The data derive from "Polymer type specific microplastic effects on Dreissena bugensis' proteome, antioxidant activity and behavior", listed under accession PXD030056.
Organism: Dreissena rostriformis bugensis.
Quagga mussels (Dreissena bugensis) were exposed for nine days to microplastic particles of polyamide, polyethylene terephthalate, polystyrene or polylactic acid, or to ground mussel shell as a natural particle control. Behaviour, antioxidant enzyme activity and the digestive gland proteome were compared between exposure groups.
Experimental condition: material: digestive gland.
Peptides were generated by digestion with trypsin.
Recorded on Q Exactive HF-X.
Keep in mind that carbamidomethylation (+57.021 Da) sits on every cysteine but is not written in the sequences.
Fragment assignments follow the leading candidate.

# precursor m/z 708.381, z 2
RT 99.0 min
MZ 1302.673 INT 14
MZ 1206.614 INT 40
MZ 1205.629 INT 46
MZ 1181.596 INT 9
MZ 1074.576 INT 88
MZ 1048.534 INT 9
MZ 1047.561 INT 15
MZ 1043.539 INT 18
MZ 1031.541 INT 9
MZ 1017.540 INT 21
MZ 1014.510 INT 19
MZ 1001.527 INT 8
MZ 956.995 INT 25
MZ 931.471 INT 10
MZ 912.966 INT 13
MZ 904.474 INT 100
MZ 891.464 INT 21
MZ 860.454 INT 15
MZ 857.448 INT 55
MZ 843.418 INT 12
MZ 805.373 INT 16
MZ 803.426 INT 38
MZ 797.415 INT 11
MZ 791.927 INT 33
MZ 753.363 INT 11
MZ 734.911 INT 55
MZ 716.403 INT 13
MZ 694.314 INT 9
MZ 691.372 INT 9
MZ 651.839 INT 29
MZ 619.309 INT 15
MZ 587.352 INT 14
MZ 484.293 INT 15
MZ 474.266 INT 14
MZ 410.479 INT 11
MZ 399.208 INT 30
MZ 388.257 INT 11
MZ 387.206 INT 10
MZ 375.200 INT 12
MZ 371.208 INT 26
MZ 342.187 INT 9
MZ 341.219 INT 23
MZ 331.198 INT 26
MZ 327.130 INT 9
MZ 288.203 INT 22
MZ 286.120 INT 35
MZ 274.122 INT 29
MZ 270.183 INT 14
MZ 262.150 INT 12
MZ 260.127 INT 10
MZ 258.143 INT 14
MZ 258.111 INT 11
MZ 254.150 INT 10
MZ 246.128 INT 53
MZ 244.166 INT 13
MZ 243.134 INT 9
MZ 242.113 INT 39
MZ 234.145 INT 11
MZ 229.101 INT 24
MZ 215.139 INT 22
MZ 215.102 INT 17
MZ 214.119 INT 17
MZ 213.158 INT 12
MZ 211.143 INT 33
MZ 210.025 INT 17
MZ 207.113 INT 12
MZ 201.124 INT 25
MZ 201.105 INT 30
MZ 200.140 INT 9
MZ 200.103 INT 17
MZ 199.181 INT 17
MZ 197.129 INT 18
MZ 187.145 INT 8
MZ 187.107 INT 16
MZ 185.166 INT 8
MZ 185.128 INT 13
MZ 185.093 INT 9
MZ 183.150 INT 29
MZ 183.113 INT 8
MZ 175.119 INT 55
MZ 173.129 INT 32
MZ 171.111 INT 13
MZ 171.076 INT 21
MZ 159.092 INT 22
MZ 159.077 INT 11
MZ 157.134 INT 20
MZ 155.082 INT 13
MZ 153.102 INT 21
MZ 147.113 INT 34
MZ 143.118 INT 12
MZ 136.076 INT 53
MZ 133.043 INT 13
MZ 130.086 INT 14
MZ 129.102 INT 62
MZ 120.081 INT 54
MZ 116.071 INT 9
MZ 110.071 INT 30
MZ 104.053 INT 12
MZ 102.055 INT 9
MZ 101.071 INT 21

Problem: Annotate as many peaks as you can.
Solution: 175.119 = y1, 375.200 = y3, 474.266 = y4, 587.352 = y5, 716.403 = y6, 803.426 = y7, 904.474 = y8, 1017.540 = y9, 1074.576 = y10, 1205.629 = y11, 1302.673 = y12, 651.839 = y12++, 211.143 = b2, 342.187 = b3, 399.208 = b4, 183.150 = a2, 286.120 = int(PMG), 102.055 = imm E, 104.053 = imm M

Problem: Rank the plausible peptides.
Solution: {"IPMGITSEIVAER": "99%"}

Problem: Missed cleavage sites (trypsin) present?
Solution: Zero missed sites.

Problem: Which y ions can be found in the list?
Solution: y1, y3, y4, y5, y6, y7, y8, y9, y10, y11 and y12.

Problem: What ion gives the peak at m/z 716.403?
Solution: The ion y6 gives the peak at m/z 716.403; it corresponds to the last 6 residues (EIVAER), charge 1+.

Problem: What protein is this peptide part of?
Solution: Uncharacterized protein (DPMN_062442, A0A9D4C8T1, Dreissena polymorpha), residues 180 to 192; number of other genes with the same peptide: 1.